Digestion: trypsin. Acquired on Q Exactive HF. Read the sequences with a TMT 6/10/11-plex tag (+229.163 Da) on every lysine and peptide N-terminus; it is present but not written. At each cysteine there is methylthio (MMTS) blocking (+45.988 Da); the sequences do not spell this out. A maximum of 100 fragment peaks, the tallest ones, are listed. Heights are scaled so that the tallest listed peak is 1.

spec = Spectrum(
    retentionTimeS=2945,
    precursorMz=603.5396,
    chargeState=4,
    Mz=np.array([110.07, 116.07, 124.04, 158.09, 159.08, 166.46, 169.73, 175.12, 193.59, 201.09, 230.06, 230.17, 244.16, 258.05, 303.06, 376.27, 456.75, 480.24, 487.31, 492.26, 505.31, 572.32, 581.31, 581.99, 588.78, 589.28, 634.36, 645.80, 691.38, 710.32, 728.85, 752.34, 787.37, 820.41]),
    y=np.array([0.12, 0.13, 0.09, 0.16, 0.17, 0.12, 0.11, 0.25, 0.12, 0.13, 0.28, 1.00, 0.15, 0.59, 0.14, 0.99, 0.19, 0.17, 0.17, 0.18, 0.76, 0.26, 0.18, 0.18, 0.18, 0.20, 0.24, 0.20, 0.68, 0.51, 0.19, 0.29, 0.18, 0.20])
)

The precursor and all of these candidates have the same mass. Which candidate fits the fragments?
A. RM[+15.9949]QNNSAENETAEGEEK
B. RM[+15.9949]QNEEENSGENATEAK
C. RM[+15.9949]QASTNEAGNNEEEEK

(A)

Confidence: 0.99
Ion assignments: 230.17 is whole tag; 376.27 is y1; 505.31 is y2; 691.38 is y4; 710.32 is b10++; 752.34 is b11-NH3++; 634.36 is y3; 820.41 is y5; 645.80 is b9++; 787.37 is b12-H2O++; 588.78 is b8++; 159.08 is int(SA); 487.31 is y2-H2O; 244.16 is y2-H2O++; 201.09 is int(AE)